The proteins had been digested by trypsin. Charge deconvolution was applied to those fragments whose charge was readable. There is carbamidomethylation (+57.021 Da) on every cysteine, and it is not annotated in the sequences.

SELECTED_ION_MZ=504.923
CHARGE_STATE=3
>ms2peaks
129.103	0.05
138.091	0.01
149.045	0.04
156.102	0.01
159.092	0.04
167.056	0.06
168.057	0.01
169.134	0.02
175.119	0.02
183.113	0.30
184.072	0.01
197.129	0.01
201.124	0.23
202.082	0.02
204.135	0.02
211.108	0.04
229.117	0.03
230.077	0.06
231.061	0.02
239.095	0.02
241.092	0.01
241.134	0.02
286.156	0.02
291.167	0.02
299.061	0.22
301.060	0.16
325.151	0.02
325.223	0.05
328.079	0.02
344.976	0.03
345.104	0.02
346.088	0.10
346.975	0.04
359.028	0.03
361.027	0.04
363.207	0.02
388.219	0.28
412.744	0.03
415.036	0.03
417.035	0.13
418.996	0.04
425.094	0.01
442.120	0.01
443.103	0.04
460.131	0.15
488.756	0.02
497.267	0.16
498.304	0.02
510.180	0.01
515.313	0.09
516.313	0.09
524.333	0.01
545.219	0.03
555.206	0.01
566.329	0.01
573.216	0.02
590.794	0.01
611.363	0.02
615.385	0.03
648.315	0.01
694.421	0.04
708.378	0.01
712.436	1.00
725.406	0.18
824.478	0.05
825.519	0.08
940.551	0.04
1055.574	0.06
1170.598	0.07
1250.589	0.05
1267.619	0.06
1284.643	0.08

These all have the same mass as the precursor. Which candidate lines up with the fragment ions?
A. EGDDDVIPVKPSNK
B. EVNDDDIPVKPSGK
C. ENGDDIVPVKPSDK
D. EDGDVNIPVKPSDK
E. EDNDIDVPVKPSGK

B; EVNDDDIPVKPSGK. b and y ions matched to peaks: 0 for A, 13 for B, 0 for C, 0 for D and 6 for E.

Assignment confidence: confident
Matched peaks:
* 129.103 = y1-H2O
* 169.134 = int(PV-CO)
* 197.129 = int(PV)
* 201.124 = a2
* 202.082 = int(ND-CO)
* 204.135 = y2
* 211.108 = b2-H2O
* 229.117 = b2
* 230.077 = int(ND)
* 231.061 = int(DD)
* 291.167 = y3
* 325.151 = b3-H2O
* 325.223 = int(PVK)
* 345.104 = int(NDD)
* 346.088 = int(DDD)
* 388.219 = y4
* 460.131 = int(NDDD)
* 498.304 = y5-H2O
* 516.313 = y5
* 545.219 = a5
* 555.206 = b5-H2O
* 566.329 = int(PVKPSG)
* 573.216 = b5
* 615.385 = y6
* 694.421 = y7-H2O
* 712.436 = y7
* 825.519 = y8
* 940.551 = y9
* 1055.574 = y10
* 1170.598 = y11
* 1267.619 = y12-NH3
* 1284.643 = y12